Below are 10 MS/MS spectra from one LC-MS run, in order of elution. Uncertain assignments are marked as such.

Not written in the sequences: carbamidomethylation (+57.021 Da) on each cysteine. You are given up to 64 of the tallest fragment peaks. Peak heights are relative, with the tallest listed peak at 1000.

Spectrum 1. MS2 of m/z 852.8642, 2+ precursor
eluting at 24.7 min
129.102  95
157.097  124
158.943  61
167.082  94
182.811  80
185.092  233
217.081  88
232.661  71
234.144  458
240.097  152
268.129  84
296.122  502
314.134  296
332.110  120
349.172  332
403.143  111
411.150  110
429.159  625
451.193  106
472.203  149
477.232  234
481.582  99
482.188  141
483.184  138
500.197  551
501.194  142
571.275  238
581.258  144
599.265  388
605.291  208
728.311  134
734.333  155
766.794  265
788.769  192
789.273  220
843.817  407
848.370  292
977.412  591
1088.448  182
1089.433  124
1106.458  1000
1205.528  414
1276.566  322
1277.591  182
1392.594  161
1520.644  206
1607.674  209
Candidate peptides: {"PSEDAVEENEQQDSK": "firm, 99%"}
Chemical formula: C67H105N19O33; Calculated monoisotopic mass: 1703.7122 Da; Protein: Sodium/potassium/calcium exchanger 1 (Slc24a1, Q91WD8); Precursor neutral mass: 1703.714 Da; Stretches of unproven order: S14-K15
Peak annotations: y9 1106.46, b4 429.16, y8 977.41, b5 500.20, b3-18 296.12, y2 234.14, y10 1205.53, b6 599.27, y3 349.17, y11 1276.57, b3 314.13, y7 848.37, a6 571.28, y4 477.23, b2 185.09, y14 1607.67, y5 605.29, y13 1520.64, y9-18 1088.45, y6 734.33, a5 472.20, b6-18 581.26, int. ENEQ 501.19, b5-18 482.19, b7 728.31, a2 157.10, y9-17 1089.43, int. SED 332.11, int. SEDA 403.14, b4-18 411.15, y1-18 129.10, b2-18 167.08, int. SE 217.08

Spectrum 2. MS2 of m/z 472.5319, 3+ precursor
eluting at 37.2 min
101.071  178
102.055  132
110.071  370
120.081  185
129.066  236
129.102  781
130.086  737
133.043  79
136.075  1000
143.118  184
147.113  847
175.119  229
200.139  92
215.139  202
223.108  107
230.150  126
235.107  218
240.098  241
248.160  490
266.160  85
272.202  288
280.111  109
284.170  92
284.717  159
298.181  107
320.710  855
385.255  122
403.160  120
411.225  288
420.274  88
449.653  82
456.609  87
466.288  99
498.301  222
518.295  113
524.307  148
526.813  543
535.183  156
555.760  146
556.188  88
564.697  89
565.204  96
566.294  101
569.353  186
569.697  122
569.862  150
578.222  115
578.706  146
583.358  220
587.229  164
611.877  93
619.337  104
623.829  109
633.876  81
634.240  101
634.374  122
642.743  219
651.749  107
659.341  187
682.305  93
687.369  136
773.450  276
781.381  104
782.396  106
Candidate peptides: {"LEGQMGEDGNSIK + a calcium ion in place of two protons (+37.947 Da) (site open)": "tentative, 40%", "none of these": "tentative, 60%"}
Precursor neutral mass: 1414.574 Da
Peak annotations: y1 147.11, y1-18 129.10, y1-17 130.09, y12-18^2+ 642.74, a2 215.14, imm. Q 101.07, y11^2+ 587.23, y11-17^2+ 578.71, imm. E 102.06, y11-18^2+ 578.22, y5 518.30, y12^2+ 651.75

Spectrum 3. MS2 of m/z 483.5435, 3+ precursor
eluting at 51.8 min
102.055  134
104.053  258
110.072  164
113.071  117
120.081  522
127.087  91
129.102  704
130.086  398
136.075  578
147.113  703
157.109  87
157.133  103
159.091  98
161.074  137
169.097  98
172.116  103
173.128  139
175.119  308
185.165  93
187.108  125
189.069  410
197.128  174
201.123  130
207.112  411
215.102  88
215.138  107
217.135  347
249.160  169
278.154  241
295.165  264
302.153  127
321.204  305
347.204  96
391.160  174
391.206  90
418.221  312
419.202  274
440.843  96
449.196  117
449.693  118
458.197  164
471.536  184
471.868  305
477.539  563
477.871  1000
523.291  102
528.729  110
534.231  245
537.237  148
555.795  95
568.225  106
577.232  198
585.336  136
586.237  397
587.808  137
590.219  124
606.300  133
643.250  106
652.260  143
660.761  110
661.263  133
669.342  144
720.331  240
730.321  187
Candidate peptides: not identified
Precursor neutral mass: 1447.609 Da

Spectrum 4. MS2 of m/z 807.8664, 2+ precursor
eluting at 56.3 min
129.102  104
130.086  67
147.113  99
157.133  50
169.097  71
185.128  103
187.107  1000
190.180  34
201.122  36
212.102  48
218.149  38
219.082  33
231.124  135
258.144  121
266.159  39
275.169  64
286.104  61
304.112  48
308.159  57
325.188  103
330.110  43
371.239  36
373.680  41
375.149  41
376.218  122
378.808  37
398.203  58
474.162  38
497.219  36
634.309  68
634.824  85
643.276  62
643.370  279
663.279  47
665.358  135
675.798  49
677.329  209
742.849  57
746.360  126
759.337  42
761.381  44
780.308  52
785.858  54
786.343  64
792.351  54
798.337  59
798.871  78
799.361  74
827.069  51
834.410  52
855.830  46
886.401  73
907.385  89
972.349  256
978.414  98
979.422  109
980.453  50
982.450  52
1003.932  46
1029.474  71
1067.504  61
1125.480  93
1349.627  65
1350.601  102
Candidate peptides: {"MSESLDTADPAVTGAK and a sodium ion in place of a proton (+21.982 Da), position not fixed by the fragments": "good, 90%"}
Protein: Ras-related protein Rab-3A (Rab3a, P63011); Precursor neutral mass: 1613.718 Da
Peak annotations: y7 643.37, b9 972.35, y4 376.22, y3-17 258.14, y1-18 129.10, y1 147.11, precursor-18^2+ 798.87, precursor-17^2+ 799.36, y13^2+ 634.31, y1-17 130.09, y3 275.17, y11 1067.50, int. SES-18 286.10, y9-17 834.41, int. SES 304.11, b6 663.28, b3-18 330.11, y2 218.15, y2-17 201.12, b2 219.08

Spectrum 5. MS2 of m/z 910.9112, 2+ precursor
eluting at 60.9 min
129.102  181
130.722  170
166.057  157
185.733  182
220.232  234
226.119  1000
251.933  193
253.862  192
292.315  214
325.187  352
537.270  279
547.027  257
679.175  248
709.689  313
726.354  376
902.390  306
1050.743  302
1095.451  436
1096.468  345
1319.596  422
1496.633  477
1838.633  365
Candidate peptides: {"PQVCQLCQEDDSLTK": "tentative, 60%", "none of these": "tentative, 40%"}
Precursor neutral mass: 1819.808 Da
Peak annotations: b2 226.12, y12 1496.63, y9 1095.45, y11-17 1319.60, b6 726.35, b3 325.19, precursor-17^2+ 902.39, y1-18 129.10

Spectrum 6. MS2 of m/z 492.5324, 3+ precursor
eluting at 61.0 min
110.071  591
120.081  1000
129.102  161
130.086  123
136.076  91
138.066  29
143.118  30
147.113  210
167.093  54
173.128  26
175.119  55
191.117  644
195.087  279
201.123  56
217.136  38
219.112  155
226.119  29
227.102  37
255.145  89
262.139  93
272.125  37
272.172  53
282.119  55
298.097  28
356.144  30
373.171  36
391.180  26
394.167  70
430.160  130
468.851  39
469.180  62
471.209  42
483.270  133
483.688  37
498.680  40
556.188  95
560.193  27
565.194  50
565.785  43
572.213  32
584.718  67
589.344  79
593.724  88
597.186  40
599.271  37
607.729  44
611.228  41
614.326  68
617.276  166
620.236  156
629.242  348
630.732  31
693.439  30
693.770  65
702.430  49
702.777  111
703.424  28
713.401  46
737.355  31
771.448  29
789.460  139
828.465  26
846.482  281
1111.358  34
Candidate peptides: {"AFASDITDPEEDK + a calcium ion in place of two protons (+37.947 Da) (site open)": "good, 90%"}
Protein: S-arrestin (Sag, P20443); Precursor neutral mass: 1474.575 Da
Peak annotations: imm. F 120.08, a2 191.12, y11^2+ 629.24, y1 147.11, y5 617.28, y1-18 129.10, y11-18^2+ 620.24, b2 219.11, y1-17 130.09, y12^2+ 702.78, y2 262.14, y10^2+ 593.72, y10-18^2+ 584.72, y12-18^2+ 693.77, y12^3+ 468.85, y5-18 599.27, int. PE 227.10, y3-18 373.17, int. PEE 356.14, y3 391.18

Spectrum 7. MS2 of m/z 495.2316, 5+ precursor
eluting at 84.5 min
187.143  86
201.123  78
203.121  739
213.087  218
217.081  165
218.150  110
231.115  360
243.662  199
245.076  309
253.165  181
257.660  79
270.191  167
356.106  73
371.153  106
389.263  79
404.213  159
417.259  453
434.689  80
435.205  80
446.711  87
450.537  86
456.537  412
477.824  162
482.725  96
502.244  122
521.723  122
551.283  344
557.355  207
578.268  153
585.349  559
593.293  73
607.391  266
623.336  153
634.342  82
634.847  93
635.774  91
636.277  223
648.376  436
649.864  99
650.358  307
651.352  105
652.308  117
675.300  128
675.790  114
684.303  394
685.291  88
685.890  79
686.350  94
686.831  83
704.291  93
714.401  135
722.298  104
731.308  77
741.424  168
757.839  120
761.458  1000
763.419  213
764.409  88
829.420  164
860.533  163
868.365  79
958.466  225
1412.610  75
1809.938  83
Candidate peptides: {"LRFPAEDEFPDLSSHNN[Deamidated]HM[Oxidation]AK": "tentative, 55%", "LRFPAEDEFPDLSSHN[Deamidated]NHM[Oxidation]AK": "tentative, 45%"}
Same sequence; the site is what is uncertain.
Protein: Creatine kinase B-type (Ckb, Q04447); Precursor neutral mass: 2471.122 Da
Peak annotations for the leading candidate: b5 585.35, b3 417.26, y12^3+ 456.54, y12^2+ 684.30, b8 958.47, a5 557.36, b2-17 253.17, b2 270.19, b7 829.42, y10^2+ 578.27, b6 714.40, y12-18^2+ 675.30, y4 502.24, y9^2+ 521.72, y13^2+ 757.84, y12-64^2+ 652.31, y12-17^2+ 675.79, y2 218.15, y11^2+ 635.77, y7^2+ 434.69, a3 389.26, y7 868.37, b4^2+ 257.66, y2-17 201.12, y6 731.31

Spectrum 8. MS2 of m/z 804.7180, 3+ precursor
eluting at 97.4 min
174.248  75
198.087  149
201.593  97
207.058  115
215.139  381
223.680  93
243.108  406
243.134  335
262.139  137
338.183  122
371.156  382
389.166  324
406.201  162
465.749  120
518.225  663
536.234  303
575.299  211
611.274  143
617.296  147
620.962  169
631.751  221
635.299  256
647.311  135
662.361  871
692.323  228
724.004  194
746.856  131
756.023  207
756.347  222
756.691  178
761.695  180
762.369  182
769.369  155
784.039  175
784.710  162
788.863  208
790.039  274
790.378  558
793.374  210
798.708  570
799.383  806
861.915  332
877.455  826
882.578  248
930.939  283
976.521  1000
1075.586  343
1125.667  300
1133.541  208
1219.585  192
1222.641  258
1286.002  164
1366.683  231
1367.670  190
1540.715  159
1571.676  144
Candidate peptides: no confident match
Precursor neutral mass: 2411.132 Da

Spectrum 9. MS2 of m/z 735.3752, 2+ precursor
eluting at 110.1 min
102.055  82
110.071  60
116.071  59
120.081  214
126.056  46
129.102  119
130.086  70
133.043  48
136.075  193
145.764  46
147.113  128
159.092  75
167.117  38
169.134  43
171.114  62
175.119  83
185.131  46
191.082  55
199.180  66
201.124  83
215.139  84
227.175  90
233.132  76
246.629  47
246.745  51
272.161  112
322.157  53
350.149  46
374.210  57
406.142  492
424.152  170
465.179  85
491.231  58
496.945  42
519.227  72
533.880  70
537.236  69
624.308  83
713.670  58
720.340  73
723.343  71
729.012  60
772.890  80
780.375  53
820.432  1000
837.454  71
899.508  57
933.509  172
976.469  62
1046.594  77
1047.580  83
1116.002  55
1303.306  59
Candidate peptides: {"EFM[Oxidation]ILPVGASSFR": "good, 85%", "none of these": "speculative, 15%"}
Chemical formula: C67H104N16O19S; Calculated monoisotopic mass: 1468.7384 Da; Precursor neutral mass: 1468.736 Da; Stretches of unproven order: E1-M3, P6-V7, G8-F12
Peak annotations: y8 820.43, b3-18 406.14, imm. F 120.08, y9 933.51, b3 424.15, int. IL 227.18, y1 175.12, y6 624.31, a1 102.06, y10 1046.59, b4-18 519.23, b4 537.24, int. IL-28 199.18, int. M[Oxidation]IL 374.21

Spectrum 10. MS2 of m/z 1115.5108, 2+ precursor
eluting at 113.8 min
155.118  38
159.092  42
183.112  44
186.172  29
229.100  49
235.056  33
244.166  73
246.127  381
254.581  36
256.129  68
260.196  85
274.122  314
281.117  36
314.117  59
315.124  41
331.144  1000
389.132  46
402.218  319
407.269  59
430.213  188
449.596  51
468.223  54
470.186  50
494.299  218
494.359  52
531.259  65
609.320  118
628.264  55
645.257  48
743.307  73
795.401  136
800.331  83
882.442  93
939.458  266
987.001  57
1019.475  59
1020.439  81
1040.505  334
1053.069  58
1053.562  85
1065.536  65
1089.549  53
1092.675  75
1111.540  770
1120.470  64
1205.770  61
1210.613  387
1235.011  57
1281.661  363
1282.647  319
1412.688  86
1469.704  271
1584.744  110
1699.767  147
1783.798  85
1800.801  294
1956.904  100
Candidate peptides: {"CLGVTDDGMAVATGSWDSFLK": "firm, 99%"}
Chemical formula: C96H148N24O33S2; Calculated monoisotopic mass: 2229.0082 Da; Precursor neutral mass: 2229.007 Da; Stretches of unproven order: C1-L2, L20-K21
Peak annotations: b3 331.14, y10 1111.54, y11 1210.61, a2 246.13, y12 1281.66, y9 1040.51, a4 402.22, b2 274.12, y17 1800.80, y14 1469.70, y8 939.46, y4 494.30, b4 430.21, y16 1699.77, y6 795.40, y5 609.32, y15 1584.74, y19 1956.90, y7 882.44, y13 1412.69, y17-17 1783.80, y2 260.20, b8-18 800.33, b7-18 743.31, b5 531.26, y3 407.27, int. TDDG 389.13, imm. W 159.09

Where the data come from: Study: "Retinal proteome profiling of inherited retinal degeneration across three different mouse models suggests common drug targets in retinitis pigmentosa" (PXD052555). The specimen is from Mus musculus. Retinal proteomes of inherited retinal degeneration mouse models were compared with age- and sex-matched wild-type mice to find shared disease pathways and possible drug targets in retinitis pigmentosa. This set holds the rd10 cohort reared in darkness to postnatal day 28, then moved to cyclic light and sampled at postnatal day 38, with 6 rd10 and 6 wild-type retinas analysed by data-dependent acquisition. Frozen retinas ground in liquid nitrogen, lysed in SDC buffer, reduced with TCEP, alkylated with chloroacetamide, digested with Lys-C and trypsin, desalted on C18; label-free DDA LC-MS/MS on Q Exactive, MaxQuant/MaxLFQ quantification. The sample: material: retina; genotype: wild type; health: healthy; time: postnatal day 38; setting: dark rearing to postnatal day 28, then cyclic light rearing for 9 days; sex: female. Proteins were subjected to digestion with trypsin. Measured on Q Exactive (HCD).